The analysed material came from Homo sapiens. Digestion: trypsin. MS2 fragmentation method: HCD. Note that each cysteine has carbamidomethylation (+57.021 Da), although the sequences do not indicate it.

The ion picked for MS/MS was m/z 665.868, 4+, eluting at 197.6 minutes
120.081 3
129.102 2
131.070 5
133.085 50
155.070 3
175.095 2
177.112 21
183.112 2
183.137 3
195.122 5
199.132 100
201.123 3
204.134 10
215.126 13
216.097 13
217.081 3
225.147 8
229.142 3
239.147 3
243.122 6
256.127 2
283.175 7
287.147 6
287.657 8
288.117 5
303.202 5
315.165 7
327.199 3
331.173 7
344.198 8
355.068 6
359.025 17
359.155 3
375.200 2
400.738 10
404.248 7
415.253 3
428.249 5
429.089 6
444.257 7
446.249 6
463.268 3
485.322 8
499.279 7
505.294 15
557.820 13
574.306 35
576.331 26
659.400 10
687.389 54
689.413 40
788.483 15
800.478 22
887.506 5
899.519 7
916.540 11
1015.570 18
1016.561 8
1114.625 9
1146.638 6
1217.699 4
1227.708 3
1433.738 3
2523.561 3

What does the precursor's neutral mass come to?
Using (m/z − 1.00728) × 4, the mass is 2659.443 Da.

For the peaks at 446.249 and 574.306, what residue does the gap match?
Peak-to-peak difference 128.057; matches glutamine (Q), residue mass 128.059.

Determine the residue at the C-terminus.
Residue: lysine (K).

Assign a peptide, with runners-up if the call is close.
RAAFQIISQVISEATEQVLATTVGK [firm, 99%]

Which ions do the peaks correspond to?
y2 at 204.134, y3 at 303.202, y4 at 404.248, y5 at 505.294, y6 at 576.331, y7 at 689.413, y8 at 788.483, y9 at 916.540, y11 at 1146.638, y14 at 1433.738, b4 at 446.249, b5 at 574.306, b5^2 at 287.657, b6 at 687.389, b6^2 at 344.198, b7 at 800.478, b7^2 at 400.738, b8 at 887.506, b8^2 at 444.257, b9 at 1015.570, b10 at 1114.625, b10^2 at 557.820, b11 at 1227.708, y1-H2O at 129.102, y9-NH3 at 899.519, b9-H2O^2 at 499.279, a6 at 659.400, IS-H2O internal at 183.112, IS internal at 201.123, SQ internal at 216.097, SE internal at 217.081, SEA internal at 288.117, SQV internal at 315.165, TEQ internal at 359.155, ISQV internal at 428.249, imm. F at 120.081

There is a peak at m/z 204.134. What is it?
The ion at m/z 204.134 is y2, corresponding to the last 2 residues (GK), charge 1+.

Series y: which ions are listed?
y2, y3, y4, y5, y6, y7, y8, y9, y11 and y14.

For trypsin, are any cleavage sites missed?
1 found, after R1.

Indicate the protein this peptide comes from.
A-kinase anchor protein 1, mitochondrial (AKAP1, Q92667), residues 346 to 370.